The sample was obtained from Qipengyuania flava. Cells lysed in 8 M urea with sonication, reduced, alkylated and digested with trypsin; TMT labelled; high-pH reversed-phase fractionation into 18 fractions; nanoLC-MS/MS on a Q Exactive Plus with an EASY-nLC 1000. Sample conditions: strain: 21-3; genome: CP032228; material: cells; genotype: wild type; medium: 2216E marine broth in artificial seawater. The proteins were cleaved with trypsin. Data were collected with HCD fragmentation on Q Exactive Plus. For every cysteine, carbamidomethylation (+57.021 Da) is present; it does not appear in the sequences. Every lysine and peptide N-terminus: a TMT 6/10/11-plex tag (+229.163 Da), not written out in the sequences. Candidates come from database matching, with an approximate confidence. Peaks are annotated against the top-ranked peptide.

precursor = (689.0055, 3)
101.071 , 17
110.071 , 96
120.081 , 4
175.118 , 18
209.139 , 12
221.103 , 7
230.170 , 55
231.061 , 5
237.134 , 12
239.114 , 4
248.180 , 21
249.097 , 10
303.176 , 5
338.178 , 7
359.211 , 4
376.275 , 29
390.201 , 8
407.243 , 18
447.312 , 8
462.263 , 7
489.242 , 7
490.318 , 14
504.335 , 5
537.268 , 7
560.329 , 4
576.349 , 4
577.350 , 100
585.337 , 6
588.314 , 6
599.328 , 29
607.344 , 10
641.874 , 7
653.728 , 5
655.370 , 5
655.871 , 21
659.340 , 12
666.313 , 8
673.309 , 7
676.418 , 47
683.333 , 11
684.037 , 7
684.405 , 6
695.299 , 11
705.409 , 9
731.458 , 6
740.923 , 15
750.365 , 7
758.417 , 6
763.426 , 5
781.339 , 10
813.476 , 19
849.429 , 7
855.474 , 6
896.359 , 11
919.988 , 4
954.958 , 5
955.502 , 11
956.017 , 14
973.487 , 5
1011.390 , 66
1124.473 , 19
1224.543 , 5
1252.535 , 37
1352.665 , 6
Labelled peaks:
  101.071 Q immonium
  110.071 H immonium
  120.081 F immonium
  209.139 internal HV-CO
  230.170 whole tag
  231.061 internal DD
  237.134 internal HV
  376.275 y1
  390.201 b1
  407.243 y5²⁺
  462.263 y6-H2O²⁺
  490.318 y2
  537.268 b2
  577.350 y3
  666.313 b3
  676.418 y4
  683.333 parent-NH3³⁺
  695.299 b9²⁺
  781.339 b4
  813.476 y5
  896.359 b5
  1011.390 b6
  1124.473 b7
  1224.543 a8
  1252.535 b8
Best match: CFEDDDIQHVSNK
Match confidence: very high
Theoretical neutral mass: 2063.9988 Da; Precursor mass error: -2.0 ppm; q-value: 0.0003; Source protein: Ribosome-binding ATPase YchF (ychF, A0A3T1CIM8); Position in protein: 107-119